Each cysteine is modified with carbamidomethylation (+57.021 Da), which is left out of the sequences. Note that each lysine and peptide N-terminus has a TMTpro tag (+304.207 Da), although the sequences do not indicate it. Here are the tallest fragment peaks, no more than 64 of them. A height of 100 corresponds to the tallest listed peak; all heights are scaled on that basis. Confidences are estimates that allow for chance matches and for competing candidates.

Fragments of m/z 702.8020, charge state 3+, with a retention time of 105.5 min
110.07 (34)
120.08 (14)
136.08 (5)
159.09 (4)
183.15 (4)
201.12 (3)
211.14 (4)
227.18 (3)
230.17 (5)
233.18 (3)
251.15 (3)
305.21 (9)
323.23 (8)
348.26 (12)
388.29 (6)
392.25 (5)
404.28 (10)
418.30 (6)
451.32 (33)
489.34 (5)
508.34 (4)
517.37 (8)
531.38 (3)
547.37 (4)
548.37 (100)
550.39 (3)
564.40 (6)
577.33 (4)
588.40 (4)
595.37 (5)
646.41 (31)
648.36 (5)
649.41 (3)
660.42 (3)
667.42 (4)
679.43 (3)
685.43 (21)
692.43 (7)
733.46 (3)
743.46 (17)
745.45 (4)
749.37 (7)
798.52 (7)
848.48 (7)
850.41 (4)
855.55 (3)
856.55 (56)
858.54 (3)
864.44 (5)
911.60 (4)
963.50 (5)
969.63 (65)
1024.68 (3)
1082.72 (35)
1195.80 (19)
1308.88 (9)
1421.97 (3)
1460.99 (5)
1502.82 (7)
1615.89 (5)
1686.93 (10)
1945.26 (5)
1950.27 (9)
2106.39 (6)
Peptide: VLEPLLLLLLHPK - 99%
PTMs: only the fixed ones; Chemical formula: C90[13C]14H178N18[15N]4O22; Mass error: +0.2 ppm; Intensity explained: 71%; Bonds covered: 12 of 12; Observed mass: 2105.384 Da; Order not fixed by the main ion series: none
Annotated peaks: 110.07: immonium H; 183.15: internal-PL-CO; 211.14: internal-PL; 227.18: internal-LL; 251.15: internal-LH; 305.21: whole tag; 404.28: b_1; 451.32: y_1; 517.37: b_2; 548.37: y_2; 550.39: internal-PLLLL; 646.41: b_3; 667.42: y_3-H2O; 685.43: y_3; 743.46: b_4; 798.52: y_4; 856.55: b_5; 911.60: y_5; 969.63: b_6; 1024.68: y_6; 1082.72: b_7; 1195.80: b_8; 1308.88: b_9; 1421.97: b_10; 1460.99: y_10; 2106.39: precursor

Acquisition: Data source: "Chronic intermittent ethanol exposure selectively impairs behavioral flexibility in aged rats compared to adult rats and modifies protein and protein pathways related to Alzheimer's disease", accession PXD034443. Derived from Rattus norvegicus. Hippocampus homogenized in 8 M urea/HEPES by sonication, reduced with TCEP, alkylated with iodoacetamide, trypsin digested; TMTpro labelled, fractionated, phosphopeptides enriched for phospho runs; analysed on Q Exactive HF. Experimental condition: material: hippocampus; time: young adult (8 weeks old at start); tmt mix: ethanol gavage and water gavage rats; fraction: 13. Peptides were produced with trypsin as the protease. The spectra were recorded on Q Exactive HF.